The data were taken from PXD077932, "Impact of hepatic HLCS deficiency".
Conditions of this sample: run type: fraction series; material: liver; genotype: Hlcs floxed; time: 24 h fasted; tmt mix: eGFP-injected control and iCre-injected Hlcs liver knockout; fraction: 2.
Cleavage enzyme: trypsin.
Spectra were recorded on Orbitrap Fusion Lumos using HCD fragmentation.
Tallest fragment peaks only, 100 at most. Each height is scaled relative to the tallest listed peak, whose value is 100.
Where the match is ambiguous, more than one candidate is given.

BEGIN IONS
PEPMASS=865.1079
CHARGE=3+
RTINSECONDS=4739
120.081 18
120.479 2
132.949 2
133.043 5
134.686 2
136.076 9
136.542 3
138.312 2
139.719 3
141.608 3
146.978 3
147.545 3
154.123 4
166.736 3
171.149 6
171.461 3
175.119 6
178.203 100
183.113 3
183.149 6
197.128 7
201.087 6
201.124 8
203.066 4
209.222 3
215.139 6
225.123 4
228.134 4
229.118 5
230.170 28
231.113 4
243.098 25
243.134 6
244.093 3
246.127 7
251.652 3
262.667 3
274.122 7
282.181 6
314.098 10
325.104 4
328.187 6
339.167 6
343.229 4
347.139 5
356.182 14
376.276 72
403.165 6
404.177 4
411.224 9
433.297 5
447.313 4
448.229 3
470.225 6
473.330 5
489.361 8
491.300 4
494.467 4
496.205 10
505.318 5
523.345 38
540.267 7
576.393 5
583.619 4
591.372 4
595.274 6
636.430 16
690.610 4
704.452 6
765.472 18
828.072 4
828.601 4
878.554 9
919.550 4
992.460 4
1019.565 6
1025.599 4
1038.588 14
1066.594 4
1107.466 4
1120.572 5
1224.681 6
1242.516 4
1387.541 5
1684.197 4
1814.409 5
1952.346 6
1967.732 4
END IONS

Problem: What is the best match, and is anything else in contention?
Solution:
1. [Acetyl]-AELNPLAEELSC[Carbamidomethyl]SVC[Carbamidomethyl]LELFK[TMT6plex] - confident, 99%

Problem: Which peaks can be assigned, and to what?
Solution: imm(F) at 120.081; imm(C(cam)) at 133.043; whole tag at 230.170; b2+ at 243.098; internal PLA at 282.181; a3+ at 328.187; internal C[Carbamidomethyl]SV at 347.139; b3+ at 356.182; y1+ at 376.276; internal C[Carbamidomethyl]LE at 403.165; internal PLAE at 411.224; b4+ at 470.225; y2+ at 523.345; internal PLAEE at 540.267; y3+ at 636.430; y4+ at 765.472; y5+ at 878.554; b9-NH3+ at 992.460; y6+ at 1038.588; y8+ at 1224.681

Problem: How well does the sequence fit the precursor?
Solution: The m/z should be 865.1079 in theory, so the error is 0.0 ppm.

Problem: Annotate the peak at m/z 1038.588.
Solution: The ion at m/z 1038.588 is y6+, corresponding to the last 6 residues (CLELFK), charge 1+.

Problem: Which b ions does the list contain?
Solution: b2, b3 and b4.

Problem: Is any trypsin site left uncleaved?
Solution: No.